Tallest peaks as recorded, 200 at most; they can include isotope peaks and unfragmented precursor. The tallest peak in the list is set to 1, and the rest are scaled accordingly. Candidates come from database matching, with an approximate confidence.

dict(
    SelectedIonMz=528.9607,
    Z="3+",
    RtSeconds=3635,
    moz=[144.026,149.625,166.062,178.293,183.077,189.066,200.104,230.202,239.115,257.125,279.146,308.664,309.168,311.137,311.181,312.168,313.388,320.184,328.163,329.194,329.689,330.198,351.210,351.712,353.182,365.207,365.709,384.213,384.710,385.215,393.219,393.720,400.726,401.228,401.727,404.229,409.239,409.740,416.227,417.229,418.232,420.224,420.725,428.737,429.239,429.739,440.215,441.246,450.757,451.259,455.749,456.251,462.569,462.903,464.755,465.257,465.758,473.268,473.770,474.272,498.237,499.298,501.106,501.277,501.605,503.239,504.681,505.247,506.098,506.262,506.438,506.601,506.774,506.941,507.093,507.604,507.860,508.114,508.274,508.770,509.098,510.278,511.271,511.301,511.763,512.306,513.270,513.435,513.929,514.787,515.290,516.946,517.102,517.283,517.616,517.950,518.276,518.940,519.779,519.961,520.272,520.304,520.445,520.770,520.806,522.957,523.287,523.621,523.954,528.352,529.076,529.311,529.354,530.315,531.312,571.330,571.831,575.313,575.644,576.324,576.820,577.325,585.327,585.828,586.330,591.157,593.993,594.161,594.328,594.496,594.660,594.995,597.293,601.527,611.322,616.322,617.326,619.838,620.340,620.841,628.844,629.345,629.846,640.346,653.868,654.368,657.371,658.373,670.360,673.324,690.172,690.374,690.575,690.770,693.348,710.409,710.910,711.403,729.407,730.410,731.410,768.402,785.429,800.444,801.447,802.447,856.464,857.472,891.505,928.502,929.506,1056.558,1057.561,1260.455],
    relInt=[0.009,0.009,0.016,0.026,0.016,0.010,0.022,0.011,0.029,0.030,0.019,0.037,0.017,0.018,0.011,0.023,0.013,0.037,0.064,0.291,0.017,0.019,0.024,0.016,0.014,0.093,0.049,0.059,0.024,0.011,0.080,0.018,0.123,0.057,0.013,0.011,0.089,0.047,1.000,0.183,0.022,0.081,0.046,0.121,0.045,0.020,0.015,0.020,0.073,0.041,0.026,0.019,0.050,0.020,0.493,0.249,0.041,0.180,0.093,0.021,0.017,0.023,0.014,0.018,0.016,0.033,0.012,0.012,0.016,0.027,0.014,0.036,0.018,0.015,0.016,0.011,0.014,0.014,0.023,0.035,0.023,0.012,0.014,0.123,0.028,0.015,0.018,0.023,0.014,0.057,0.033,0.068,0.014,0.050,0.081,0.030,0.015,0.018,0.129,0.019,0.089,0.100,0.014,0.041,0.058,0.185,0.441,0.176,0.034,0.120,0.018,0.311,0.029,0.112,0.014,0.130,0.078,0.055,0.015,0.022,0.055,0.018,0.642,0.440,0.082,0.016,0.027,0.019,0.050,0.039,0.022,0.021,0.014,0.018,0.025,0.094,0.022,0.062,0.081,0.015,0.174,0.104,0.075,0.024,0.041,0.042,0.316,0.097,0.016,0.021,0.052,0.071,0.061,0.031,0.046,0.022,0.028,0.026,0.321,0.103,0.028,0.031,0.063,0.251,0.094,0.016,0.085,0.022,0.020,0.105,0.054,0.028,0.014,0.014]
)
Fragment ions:
mz,ion
416.23,y4
585.33,b10(2+)
464.76,b8(2+)
523.29,precursor-NH3(3+)
585.83,b10(2+) isotope
729.41,b6
657.37,y6
329.19,y3
800.44,b7
465.26,b8(2+) isotope
522.96,precursor-H2O(3+)
417.23,y4 isotope
523.62,precursor-NH3(3+) isotope
628.84,b11(2+)
519.78,b9-H2O(2+)
400.73,b7(2+)
511.30,y5-H2O
428.74,y8(2+)
928.50,b8
629.35,b11(2+) isotope
730.41,b6 isotope
658.37,y6 isotope
616.32,b5
801.45,b7 isotope
365.21,b6(2+)
520.27,b9-NH3(2+)
856.46,y8
586.33,b10(2+) 2nd isotope
620.34,b11-H2O(2+) isotope
420.22,y8-NH3(2+)
393.22,y7(2+)
629.85,b11(2+) 2nd isotope
328.16,internal AQQ
785.43,y7
619.84,b11-H2O(2+)
384.21,y7-H2O(2+)
401.23,b7(2+) isotope
576.82,b10-NH3(2+)
929.51,b8 isotope
365.71,b6(2+) isotope
420.73,y8-NH3(2+) isotope
429.24,y8(2+) isotope
654.37,y12(2+) isotope
520.77,b9-NH3(2+) isotope
653.87,y12(2+)
465.76,b8(2+) 2nd isotope
320.18,y6-H2O(2+)
308.66,b5(2+)
523.95,precursor-NH3(3+) 2nd isotope
503.24,b4
768.40,y7-NH3
257.13,internal QQ
710.91,y13(2+) isotope
731.41,b6 2nd isotope
1056.56,b9
455.75,b8-H2O(2+)
640.35,y6-NH3
312.17,y3-NH3
710.41,y13(2+)
857.47,y8 isotope
200.10,y4-NH3(2+)
418.23,y4 2nd isotope
576.32,b10-H2O(2+)
617.33,b5 isotope
429.74,y8(2+) 2nd isotope
441.25,internal LAQQ
279.15,b2
456.25,b8-H2O(2+) isotope
330.20,y3 isotope
577.33,b10-NH3(2+) isotope
393.72,y7(2+) isotope
309.17,b5(2+) isotope
802.45,b7 2nd isotope
166.06,b1
512.31,y5-H2O isotope
620.84,b11-H2O(2+) 2nd isotope
1057.56,b9 isotope
401.73,b7(2+) 2nd isotope
311.18,y3-H2O
Top hit: (+27.99)-HLSHLLAQQLSPGR (moderate, 65%)

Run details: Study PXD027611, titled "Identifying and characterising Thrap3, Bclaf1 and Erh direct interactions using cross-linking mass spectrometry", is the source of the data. Species: Mus musculus. Endogenous BAF complex was immunoprecipitated with an anti-Arid1a antibody from mouse embryonic stem cell nuclear extracts and cross-linked on beads with the MS-cleavable cross-linker DSSO to map protein interaction surfaces. Several independent cross-linking experiments were analysed, revealing cross-links among co-purifying Thrap3, Bclaf1 and Erh. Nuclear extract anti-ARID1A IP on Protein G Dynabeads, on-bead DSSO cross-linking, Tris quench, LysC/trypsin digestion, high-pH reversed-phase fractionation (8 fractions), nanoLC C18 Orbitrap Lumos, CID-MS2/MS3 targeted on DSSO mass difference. Sample conditions: strain: mouse embryonic stem cells; material: nuclear extract; treatment: DSSO cross-linking; extract: anti-ARID1A immunoprecipitation, high-pH reversed-phase fractionated. The protein sample was treated with trypsin for digestion. Instrument and fragmentation method: Orbitrap Fusion Lumos, CID.